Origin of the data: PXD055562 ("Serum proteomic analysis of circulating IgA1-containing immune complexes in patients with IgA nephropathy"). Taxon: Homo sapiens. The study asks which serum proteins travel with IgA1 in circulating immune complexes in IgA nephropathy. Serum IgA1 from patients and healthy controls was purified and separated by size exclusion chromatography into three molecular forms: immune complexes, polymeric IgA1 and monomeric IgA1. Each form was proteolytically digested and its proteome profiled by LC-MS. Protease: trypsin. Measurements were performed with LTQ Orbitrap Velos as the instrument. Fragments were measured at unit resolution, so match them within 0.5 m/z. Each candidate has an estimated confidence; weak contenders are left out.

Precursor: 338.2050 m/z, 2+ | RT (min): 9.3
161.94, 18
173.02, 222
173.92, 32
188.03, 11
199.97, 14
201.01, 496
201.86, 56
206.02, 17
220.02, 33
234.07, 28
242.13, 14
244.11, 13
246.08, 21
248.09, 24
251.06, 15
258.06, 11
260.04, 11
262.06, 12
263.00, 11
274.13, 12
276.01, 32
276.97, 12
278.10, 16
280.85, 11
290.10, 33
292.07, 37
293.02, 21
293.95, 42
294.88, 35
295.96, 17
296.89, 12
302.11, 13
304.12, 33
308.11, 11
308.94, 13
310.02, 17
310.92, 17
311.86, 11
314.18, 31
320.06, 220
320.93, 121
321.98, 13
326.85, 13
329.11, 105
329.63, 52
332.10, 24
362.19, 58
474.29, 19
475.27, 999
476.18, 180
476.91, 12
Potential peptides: unknown
Neutral mass: 674.395 Da